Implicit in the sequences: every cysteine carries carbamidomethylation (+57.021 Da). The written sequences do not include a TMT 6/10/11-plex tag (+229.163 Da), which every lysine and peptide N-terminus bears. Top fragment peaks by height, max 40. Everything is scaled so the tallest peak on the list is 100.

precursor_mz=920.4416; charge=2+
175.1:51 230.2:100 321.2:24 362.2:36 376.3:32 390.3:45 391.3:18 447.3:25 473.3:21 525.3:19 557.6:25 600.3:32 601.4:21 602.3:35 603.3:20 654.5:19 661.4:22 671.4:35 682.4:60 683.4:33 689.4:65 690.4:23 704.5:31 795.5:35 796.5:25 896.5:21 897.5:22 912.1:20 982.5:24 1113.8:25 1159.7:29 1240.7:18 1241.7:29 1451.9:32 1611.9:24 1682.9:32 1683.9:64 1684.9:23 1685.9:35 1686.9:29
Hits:
  CYELTTNEYVYR (confidence 0.99)
Modified residues: only the fixed ones; Chemical formula: C79[13C]4H123N18[15N]O26S; Calculated mass: 1838.8712 Da; Explained intensity: 31%; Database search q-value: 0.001
Fragment assignments: {"y1+": 175.1, "y2-NH3+": 321.2, "a1+": 362.2, "b1+": 390.3, "a2+": 525.3, "y4+": 600.3, "a3+": 654.5, "b3+": 682.4, "b3+ iso1": 683.4, "b4+": 795.5, "b5+": 896.5, "b8+": 1240.7}

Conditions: The sample analysed here came from Homo sapiens. Enzymatic digestion was performed using trypsin. The spectra come from Orbitrap Fusion, and fragmentation was by HCD. The fragment scans are low resolution (about ±0.5 m/z).